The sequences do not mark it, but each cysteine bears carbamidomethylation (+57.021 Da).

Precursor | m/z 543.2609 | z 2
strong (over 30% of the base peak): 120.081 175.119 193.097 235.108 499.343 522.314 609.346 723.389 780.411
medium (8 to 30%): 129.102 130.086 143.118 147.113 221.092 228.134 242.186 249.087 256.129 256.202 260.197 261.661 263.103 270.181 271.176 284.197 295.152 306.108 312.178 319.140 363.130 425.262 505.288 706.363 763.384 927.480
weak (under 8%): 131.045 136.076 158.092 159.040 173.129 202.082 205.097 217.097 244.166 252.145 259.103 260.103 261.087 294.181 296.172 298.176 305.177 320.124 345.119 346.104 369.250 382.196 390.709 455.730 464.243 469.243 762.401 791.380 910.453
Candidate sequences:
* [+43.0058]-DFGNSPLHR (confidence 99%)
Modified residues: carbamylation on the N-terminus
Elemental formula: C46H68N16O15
Calculated mass: 1084.5050 Da
Error: +2.1 ppm
Bond coverage: 8 of 8
Protein match: Polypyrimidine tract-binding protein 2 (PTBP2, Q9UKA9)
Position in protein: 430-438
Species: Homo sapiens
Neutral mass: 1084.507 Da
Stretches of unproven order: none
Labelled peaks: 175.12 y1+, 312.18 y2+, 425.26 y3+, 522.31 y4+, 261.66 y4++, 609.35 y5+, 305.18 y5++, 723.39 y6+, 780.41 y7+, 390.71 y7++, 927.48 y8+, 464.24 y8++, 159.04 b1+, 306.11 b2+, 363.13 b3+, 158.09 y1-NH3+, 295.15 y2-NH3+, 505.29 y4-NH3+, 296.17 y5-H2O++, 706.36 y6-NH3+, 762.40 y7-H2O+, 763.38 y7-NH3+, 382.20 y7-NH3++, 910.45 y8-NH3+, 455.73 y8-NH3++, 345.12 b3-H2O+, 131.05 a1+, 202.08 int. NS, 205.10 int. FG, 259.10 int. GNS, 298.18 int. SPL, 319.14 int. FGN, 120.08 imm F

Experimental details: Organism: Homo sapiens. Experimental condition: clinical group: histologically normal; time: fetal; material: brain; extract: basic reversed-phase peptide fractionation; method: basic reversed-phase fractionation, LTQ Orbitrap Elite; fraction: 18. Proteolysis: trypsin. Fragmentation method: HCD.